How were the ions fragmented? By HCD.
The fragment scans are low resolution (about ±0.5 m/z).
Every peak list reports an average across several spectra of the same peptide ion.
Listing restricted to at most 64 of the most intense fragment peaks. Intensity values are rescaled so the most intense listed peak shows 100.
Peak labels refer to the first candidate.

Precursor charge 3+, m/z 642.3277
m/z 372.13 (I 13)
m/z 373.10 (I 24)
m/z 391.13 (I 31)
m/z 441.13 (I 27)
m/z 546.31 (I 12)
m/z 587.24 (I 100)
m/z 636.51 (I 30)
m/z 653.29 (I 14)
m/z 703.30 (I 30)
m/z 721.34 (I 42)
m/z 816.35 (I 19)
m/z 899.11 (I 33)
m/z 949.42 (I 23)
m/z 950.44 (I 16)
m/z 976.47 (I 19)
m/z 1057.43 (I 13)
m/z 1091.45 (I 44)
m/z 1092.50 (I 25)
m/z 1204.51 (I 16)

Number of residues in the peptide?
17 residues long.

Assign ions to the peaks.
y3 = 391.13; y5 = 587.24; y7 = 816.35; y8 = 976.47; y9 = 1091.45; y10 = 1204.51; y11²⁺ = 653.29; y16²⁺ = 899.11; b4 = 372.13; b7 = 721.34; b9 = 949.42; y3-H2O = 373.10; b7-H2O = 703.30; y9²⁺ or b10-H2O²⁺ = 546.31; prec-H2O³⁺ = 636.51; b9 M+1 = 950.44; y9 M+1 = 1092.50

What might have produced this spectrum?
KGSVTFTIDC[Carbamidomethyl]TKPVEDK
Probability: 0.99
Competing matches: none in contention

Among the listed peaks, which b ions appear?
b4, b7 and b9.

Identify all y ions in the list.
y3, y5, y7, y8, y9, y10, y11 and y16.

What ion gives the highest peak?
For m/z 587.24, the assignment is y5: the last 5 residues (PVEDK), charge 1+.